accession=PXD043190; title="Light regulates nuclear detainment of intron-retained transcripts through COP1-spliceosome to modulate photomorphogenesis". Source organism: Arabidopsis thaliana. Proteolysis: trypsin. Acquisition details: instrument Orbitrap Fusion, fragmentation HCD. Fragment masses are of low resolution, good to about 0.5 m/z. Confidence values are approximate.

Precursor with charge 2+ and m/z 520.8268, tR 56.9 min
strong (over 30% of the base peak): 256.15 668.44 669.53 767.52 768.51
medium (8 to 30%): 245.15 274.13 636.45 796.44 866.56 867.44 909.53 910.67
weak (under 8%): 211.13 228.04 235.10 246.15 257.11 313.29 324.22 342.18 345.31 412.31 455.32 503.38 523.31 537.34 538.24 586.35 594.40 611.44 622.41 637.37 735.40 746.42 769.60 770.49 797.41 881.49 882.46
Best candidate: SSVVGRPILL - 0.99
Modifications: none
Chemical formula: C47H85N13O13
Theoretical neutral mass: 1039.6390 Da
Explained intensity: 84%
Cleavage: one end was not made by the enzyme
Residues whose order the peaks leave open: P7-I8
Fragment assignments: y2 245.15, y4 455.32, y5 611.44, y6 668.44, y7 767.52, y8 866.56, b3 274.13, b6 586.35, b8 796.44, b9 909.53, y5-NH3 594.40, b3-H2O 256.15, b5-H2O 412.31, a4 345.31, y6 M+1 669.53, y7 M+1 768.51, b8 M+1 797.41, y8 M+1 867.44, b9 M+1 910.67